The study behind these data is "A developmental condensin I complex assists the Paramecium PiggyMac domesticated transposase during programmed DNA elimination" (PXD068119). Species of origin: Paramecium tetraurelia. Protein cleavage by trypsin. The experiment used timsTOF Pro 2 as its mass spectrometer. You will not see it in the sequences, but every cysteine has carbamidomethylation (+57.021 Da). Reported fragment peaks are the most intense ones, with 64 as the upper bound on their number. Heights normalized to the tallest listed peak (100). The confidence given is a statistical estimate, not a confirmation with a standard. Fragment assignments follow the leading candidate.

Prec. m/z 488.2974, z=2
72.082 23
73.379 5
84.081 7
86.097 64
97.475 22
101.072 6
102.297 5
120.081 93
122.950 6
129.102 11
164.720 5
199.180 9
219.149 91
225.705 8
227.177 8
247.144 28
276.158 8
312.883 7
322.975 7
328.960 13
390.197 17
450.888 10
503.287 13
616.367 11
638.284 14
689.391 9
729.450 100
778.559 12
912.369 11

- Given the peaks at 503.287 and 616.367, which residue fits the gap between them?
  A residue mass of 113.084, that of leucine or isoleucine (L/I), matches the observed gap of 113.080.

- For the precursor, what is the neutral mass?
  Result 974.580 Da; calc: (m/z − 1.00728) × 2.

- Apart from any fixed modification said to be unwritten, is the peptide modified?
  No modification to report.

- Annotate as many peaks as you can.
  y2 276.158, y3 390.197, y4 503.287, y5 616.367, y6 729.450, b2 247.144, y1-H2O 129.102, a2 219.149, int LL-CO 199.180, int LL 227.177, imm V 72.082, imm K-NH3 84.081, imm L/I 86.097, imm F 120.081

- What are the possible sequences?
  FVLLLNEK (confidence 99%)

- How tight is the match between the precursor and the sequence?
  With a calculated m/z of 488.2973, the error comes to +0.2 ppm.

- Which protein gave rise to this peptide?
  Spindle assembly abnormal protein 6 N-terminal domain-containing protein (GSPATT00029540001, A0BK43), residues 204 to 211.

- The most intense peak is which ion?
  You are looking at y6 at m/z 729.450, which corresponds to the last 6 residues (LLLNEK), charge 1+.

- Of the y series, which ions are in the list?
  y2, y3, y4, y5 and y6.